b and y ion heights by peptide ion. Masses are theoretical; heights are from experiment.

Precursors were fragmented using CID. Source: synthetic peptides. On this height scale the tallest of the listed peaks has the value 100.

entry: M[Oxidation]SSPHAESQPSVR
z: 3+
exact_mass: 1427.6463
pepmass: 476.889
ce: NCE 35
peaks:
  229.6397: 19  # y4²⁺
  235.0747: 9  # b2
  278.6129: 3  # b5²⁺
  314.1314: 3  # b6²⁺
  337.1850: 3  # y6²⁺
  361.2194: 7  # y3
  378.6527: 6  # b7²⁺
  419.1595: 3  # b4
  422.1687: 16  # b8²⁺
  437.2249: 7  # y8²⁺
  458.2722: 100  # y4
  486.1980: 6  # b9²⁺
  505.7543: 11  # y9²⁺
  554.2807: 19  # y10²⁺
  556.2184: 4  # b5
  586.3307: 3  # y5
  597.7968: 26  # y11²⁺
  641.3127: 13  # y12²⁺
  673.3628: 9  # y6
  756.2981: 3  # b7
  802.4053: 3  # y7
  843.3301: 1  # b8
  873.4424: 3  # y8
  971.3887: 3  # b9

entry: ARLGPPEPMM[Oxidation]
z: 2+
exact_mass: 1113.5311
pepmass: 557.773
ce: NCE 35
peaks:
  166.0532: 5  # y1
  228.1455: 4  # b2
  297.0937: 4  # y2
  341.2296: 5  # b3
  394.1465: 86  # y3
  398.2510: 17  # b4
  409.7296: 3  # b8²⁺
  475.2498: 5  # b9²⁺
  495.3038: 4  # b5
  523.1891: 2  # y4
  592.3566: 2  # b6
  620.2418: 3  # y5
  717.2946: 16  # y6
  721.3992: 100  # b7
  774.3161: 6  # y7
  818.4519: 3  # b8
  887.4001: 7  # y8
  949.4924: 21  # b9

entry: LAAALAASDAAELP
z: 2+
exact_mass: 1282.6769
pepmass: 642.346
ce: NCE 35
peaks:
  229.1547: 11  # y2
  256.1656: 1  # b3
  327.2027: 2  # b4
  358.1973: 2  # y3
  429.2344: 3  # y4
  440.2867: 10  # b5
  500.2715: 9  # y5
  511.3239: 27  # b6
  582.3610: 12  # b7
  615.2985: 36  # y6
  669.3930: 3  # b8
  702.3304: 9  # y7
  773.3676: 6  # y8
  784.4199: 3  # b9
  844.4047: 6  # y9
  855.4570: 4  # b10
  926.4942: 4  # b11
  957.4888: 3  # y10
  1028.5259: 4  # y11
  1055.5367: 49  # b12
  1168.6208: 100  # b13
  1170.6001: 24  # y13

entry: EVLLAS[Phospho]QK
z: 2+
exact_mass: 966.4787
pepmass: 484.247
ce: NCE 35
peaks:
  147.1128: 1  # y1
  229.1183: 9  # b2
  275.1714: 2  # y2
  313.6491: 1  # y5²⁺
  342.2024: 4  # b3
  370.1911: 25  # y6²⁺
  419.7253: 2  # y7²⁺
  442.1697: 100  # y3
  455.2864: 5  # b4
  513.2068: 88  # y4
  526.3235: 4  # b5
  626.2909: 32  # y5
  739.3750: 23  # y6

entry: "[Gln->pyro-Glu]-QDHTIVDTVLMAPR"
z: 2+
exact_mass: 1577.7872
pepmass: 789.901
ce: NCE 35
peaks:
  272.1717: 10  # y2
  343.2088: 20  # y3
  364.1252: 13  # b3
  396.6798: 2  # b7²⁺
  447.2036: 22  # b8²⁺
  451.7419: 2  # y8²⁺
  465.1729: 28  # b4
  474.2493: 19  # y4
  496.7378: 4  # b9²⁺
  501.2761: 1  # y9²⁺
  553.2798: 3  # b10²⁺
  557.8181: 2  # y10²⁺
  578.2569: 41  # b5
  587.3334: 30  # y5
  608.3419: 3  # y11²⁺
  618.8001: 3  # b11²⁺
  654.3187: 5  # b12²⁺
  677.3253: 57  # b6
  686.4018: 12  # y6
  702.8450: 6  # b13²⁺
  734.3848: 9  # y13²⁺
  792.3522: 1  # b7
  893.4000: 16  # b8
  902.4764: 68  # y8
  992.4683: 9  # b9
  1001.5448: 100  # y9
  1105.5524: 21  # b10
  1114.6289: 30  # y10
  1215.6765: 14  # y11
  1236.5929: 15  # b11
  1307.6300: 13  # b12
  1404.6827: 1  # b13

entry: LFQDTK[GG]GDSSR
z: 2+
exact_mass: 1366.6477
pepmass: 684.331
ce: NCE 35
peaks:
  261.1598: 18  # b2
  262.1510: 8  # y2
  349.1830: 38  # y3
  382.1883: 5  # y6²⁺
  389.2183: 33  # b3
  424.2191: 3  # b6²⁺
  432.7121: 6  # y7²⁺
  464.2100: 17  # y4
  490.2256: 2  # y8²⁺
  504.2453: 23  # b4
  510.2433: 2  # b8²⁺
  521.2314: 100  # y5
  553.7593: 1  # b9²⁺
  554.2549: 45  # y9²⁺
  597.2753: 3  # b10²⁺
  605.2930: 18  # b5
  627.7891: 91  # y10²⁺
  763.3693: 28  # y6
  847.4308: 42  # b6
  864.4170: 51  # y7
  904.4523: 6  # b7
  979.4439: 89  # y8
  1019.4792: 28  # b8
  1106.5112: 9  # b9
  1107.5026: 38  # y9
  1193.5433: 5  # b10
  1254.5709: 2  # y10

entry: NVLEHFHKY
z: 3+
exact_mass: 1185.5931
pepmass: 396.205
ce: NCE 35
peaks:
  214.1186: 8  # b2
  366.1848: 1  # y5²⁺
  370.6899: 1  # b6²⁺
  430.7061: 5  # y6²⁺
  487.2481: 100  # y7²⁺
  536.7823: 3  # y8²⁺

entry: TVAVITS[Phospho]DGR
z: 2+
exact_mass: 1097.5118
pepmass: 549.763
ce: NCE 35
peaks:
  175.1190: 18  # y1
  201.1234: 45  # b2
  232.1404: 9  # y2
  272.1605: 51  # b3
  347.1674: 14  # y3
  364.6524: 5  # y6²⁺
  371.2289: 52  # b4
  414.1866: 5  # y7²⁺
  449.7051: 29  # y8²⁺
  484.3130: 49  # b5
  499.2393: 20  # y9²⁺
  514.1657: 46  # y4
  585.3607: 12  # b6
  615.2134: 62  # y5
  728.2975: 100  # y6
  752.3590: 6  # b7
  827.3658: 38  # y7
  867.3859: 5  # b8
  898.4030: 96  # y8
  924.4074: 4  # b9

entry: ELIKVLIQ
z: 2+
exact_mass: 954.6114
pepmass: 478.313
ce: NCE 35
peaks:
  147.0764: 53  # y1
  242.6601: 5  # b4²⁺
  243.1339: 15  # b2
  260.1605: 100  # y2
  356.2180: 6  # b3
  357.2496: 11  # y6²⁺
  373.2445: 19  # y3
  472.3130: 18  # y4
  583.3813: 3  # b5
  600.4079: 45  # y5
  696.4655: 18  # b6
  713.4920: 26  # y6
  809.5495: 26  # b7